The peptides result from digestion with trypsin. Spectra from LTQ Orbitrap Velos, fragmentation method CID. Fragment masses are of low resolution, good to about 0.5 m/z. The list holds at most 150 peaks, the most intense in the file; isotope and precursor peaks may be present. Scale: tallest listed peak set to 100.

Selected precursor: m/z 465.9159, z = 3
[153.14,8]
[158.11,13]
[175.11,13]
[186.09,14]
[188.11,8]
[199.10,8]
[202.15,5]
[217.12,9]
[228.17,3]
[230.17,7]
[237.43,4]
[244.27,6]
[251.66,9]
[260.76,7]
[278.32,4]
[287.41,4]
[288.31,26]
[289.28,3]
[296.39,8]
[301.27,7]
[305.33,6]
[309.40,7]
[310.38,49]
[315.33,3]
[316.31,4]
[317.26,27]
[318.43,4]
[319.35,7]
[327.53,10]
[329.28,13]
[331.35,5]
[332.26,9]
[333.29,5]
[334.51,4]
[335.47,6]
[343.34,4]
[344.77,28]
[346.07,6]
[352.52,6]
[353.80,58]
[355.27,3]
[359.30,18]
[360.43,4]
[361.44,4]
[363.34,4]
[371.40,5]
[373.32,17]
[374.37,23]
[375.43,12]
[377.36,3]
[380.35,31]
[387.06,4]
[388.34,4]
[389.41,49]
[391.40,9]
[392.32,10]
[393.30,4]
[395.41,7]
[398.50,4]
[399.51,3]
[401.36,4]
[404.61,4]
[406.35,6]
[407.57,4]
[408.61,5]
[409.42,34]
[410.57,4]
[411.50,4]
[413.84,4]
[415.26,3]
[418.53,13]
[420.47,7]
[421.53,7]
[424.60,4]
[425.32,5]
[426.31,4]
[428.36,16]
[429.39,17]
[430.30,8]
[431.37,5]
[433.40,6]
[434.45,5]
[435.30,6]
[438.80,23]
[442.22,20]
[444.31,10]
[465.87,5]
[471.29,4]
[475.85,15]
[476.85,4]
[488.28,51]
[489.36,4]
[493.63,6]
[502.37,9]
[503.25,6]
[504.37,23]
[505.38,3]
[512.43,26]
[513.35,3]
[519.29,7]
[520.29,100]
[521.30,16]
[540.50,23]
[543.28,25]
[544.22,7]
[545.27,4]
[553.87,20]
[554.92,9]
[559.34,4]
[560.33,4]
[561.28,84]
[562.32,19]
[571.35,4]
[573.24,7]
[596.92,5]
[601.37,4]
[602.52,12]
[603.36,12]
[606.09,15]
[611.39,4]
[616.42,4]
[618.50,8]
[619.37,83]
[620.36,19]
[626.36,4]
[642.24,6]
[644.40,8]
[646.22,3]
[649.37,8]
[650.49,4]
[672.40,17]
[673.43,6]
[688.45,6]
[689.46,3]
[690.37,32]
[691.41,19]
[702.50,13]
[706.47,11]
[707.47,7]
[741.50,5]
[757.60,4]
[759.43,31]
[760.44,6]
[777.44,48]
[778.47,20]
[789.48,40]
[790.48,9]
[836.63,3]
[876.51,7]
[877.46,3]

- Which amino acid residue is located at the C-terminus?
  Arginine [R].

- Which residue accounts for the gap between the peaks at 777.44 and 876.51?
  Observed 99.07, residue mass 99.07, matched to valine (V).

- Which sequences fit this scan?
  [+304.2054]-SQVSEDGTLR (99%)

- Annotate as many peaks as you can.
  175.11 y1, 288.31 y2, 561.28 y5, 690.37 y6, 777.44 y7, 876.51 y8, 438.80 y8²⁺, 392.32 b1, 520.29 b2, 619.37 b3, 310.38 b3²⁺, 706.47 b4, 418.53 b5²⁺, 475.85 b6²⁺, 504.37 b7²⁺, 158.11 y1-NH3, 409.42 b5-H2O²⁺, 389.41 y7²⁺ or y3, 521.30 b2 13C, 562.32 y5 13C, 620.36 b3 13C, 691.41 y6 13C, 707.47 b4 13C, 778.47 y7 13C, 877.46 y8 13C

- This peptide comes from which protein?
  HID1 domain containing (Hid1, D4A0C3, Rattus norvegicus), residues 630 to 639.

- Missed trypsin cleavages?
  The peptide contains none.

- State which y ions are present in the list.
  y1, y2, y5, y6, y7 and y8.

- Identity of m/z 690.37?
  m/z: 690.37 | Ion: y6 | Description: the last 6 residues (EDGTLR), charge 1+